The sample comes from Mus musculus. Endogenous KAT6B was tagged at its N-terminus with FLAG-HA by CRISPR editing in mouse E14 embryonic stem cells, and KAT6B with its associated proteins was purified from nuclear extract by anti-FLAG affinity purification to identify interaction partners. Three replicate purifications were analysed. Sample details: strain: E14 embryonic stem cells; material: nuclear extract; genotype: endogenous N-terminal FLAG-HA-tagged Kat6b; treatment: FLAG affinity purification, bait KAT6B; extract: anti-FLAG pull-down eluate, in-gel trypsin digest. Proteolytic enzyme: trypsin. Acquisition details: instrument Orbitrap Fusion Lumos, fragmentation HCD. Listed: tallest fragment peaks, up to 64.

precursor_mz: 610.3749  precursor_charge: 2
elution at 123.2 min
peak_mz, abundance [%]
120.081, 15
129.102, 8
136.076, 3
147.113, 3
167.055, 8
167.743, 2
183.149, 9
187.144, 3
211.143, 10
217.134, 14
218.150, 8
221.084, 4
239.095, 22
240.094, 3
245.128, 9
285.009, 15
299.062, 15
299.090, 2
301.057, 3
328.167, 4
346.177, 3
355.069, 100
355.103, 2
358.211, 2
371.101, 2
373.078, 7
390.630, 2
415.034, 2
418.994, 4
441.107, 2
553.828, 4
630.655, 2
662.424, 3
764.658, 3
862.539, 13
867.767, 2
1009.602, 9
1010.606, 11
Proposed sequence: LPFTVALFIAK
Probability: 99%
Formula: C62H98N12O13
Theoretical neutral mass: 1218.7376 Da
Precursor error: -2.0 ppm
Share of listed intensity explained: 31%
Bonds covered: 6 of 10
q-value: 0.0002
Protein match: Nucleolar pre-ribosomal-associated protein 1 (Urb1, Q571H0)
Location: 1725-1735
Protein's organism: Mus musculus
Order taken from the database: T4-V5, A6-I9
Fragment ions: {"147.113": "y1 +K", "218.150": "y2 +A", "662.424": "y6", "862.539": "y8 +TV", "1009.602": "y9 +F", "553.828": "y10++ +P", "211.143": "b2 +LP", "358.211": "b3 +F", "129.102": "y1-H2O", "183.149": "a2", "328.167": "PFT-H2O internal", "346.177": "PFT internal", "120.081": "imm. F", "1010.606": "y9 iso1"}